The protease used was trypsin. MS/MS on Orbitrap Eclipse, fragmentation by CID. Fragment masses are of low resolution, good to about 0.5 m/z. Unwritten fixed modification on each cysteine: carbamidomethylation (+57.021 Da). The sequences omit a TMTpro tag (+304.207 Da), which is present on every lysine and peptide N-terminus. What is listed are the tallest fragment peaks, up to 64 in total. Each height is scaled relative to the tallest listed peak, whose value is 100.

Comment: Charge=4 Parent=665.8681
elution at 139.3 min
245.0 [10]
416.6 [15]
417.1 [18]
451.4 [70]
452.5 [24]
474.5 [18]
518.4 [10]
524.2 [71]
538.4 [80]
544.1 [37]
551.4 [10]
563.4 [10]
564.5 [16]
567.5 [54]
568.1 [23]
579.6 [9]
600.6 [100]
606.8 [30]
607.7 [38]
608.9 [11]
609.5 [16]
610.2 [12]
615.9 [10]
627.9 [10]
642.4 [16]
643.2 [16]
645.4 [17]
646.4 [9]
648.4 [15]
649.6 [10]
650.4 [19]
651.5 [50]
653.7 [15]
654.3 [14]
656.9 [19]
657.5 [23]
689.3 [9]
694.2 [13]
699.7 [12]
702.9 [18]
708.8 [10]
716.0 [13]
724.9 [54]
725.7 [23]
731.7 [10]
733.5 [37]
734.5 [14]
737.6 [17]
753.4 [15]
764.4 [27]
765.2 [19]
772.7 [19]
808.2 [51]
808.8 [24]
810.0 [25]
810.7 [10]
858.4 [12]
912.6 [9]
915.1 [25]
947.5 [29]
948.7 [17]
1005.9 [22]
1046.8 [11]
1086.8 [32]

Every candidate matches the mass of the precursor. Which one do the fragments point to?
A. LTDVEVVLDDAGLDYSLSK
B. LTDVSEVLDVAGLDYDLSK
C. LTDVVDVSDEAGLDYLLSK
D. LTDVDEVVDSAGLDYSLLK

C: LTDVVDVSDEAGLDYLLSK.

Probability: 99%
Peaks accounted for: 451.4 y1, 538.4 y2, 651.5 y3, 606.8 y8(2+), 642.4 y9(2+), 808.2 y12(2+), 915.1 y14(2+), 733.5 b4, 947.5 b6, 567.5 b8(2+), 724.9 b11(2+), 753.4 b12(2+), 810.0 b13(2+), 615.9 b9-18(2+), 716.0 b11-18(2+), 452.5 y1 isotope, 734.5 b4 isotope